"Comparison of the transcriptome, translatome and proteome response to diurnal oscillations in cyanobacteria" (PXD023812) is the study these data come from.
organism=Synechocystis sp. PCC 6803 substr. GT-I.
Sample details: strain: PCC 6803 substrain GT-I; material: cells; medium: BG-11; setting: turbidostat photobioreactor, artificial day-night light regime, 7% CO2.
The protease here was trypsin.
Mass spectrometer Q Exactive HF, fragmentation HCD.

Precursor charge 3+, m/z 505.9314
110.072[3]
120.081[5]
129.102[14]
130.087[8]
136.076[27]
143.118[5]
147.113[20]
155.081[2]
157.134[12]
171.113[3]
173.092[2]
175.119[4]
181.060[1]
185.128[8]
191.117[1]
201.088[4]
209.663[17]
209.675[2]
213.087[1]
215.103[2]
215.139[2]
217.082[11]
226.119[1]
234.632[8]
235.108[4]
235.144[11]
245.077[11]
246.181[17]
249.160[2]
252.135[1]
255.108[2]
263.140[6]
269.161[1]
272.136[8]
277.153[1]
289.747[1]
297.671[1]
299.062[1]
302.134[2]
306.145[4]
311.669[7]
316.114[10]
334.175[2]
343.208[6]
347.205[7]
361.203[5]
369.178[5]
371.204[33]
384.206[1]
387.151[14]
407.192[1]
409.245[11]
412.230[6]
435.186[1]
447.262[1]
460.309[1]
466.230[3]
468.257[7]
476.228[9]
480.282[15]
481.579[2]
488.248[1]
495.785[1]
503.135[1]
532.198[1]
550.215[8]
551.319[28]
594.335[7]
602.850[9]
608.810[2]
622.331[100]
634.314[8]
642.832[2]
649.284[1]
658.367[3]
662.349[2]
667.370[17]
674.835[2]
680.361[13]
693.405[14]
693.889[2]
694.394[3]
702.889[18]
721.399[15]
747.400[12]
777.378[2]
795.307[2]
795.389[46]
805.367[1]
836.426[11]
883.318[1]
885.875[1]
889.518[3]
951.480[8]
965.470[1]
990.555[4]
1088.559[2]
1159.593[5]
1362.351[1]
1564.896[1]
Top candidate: DRVPPGVDEAAYVK
Assignment confidence: 99%
Molecular formula: C67H106N18O22; Calculated mass: 1514.7729 Da; Intensity explained: 71%; Species: Synechocystis sp.
Matched peaks:
622.331  b6
795.389  y7
371.204  b3
551.319  y5
136.076  imm(Y)
147.113  y1
246.181  y2
721.399  b7
480.282  y4
693.405  a7
387.151  int(DEAA)
129.102  y1-18
680.361  y6
245.077  int(DE)
409.245  y3
217.082  int(DE-28)
235.144  int(YV-28)
836.426  b8
316.114  int(DEA)
130.087  y1-17
272.136  b2
951.480  y9
234.632  b4^2+
311.669  b6^2+
594.335  a6
468.257  b4
263.140  int(YV)
343.208  a3
369.178  int(PGVD)
361.203  b7^2+
306.145  int(AAY)
235.108  int(AY)
201.088  int(EA)
466.230  int(PPGVD)
155.081  int(PG)
215.103  int(VD)
255.108  b2-17
662.349  y6-18
334.175  int(AYV)
173.092  int(EA-28)
777.378  y7-18
252.135  int(PPG)
435.186  int(EAAY)
965.470  b9
226.119  b4-17^2+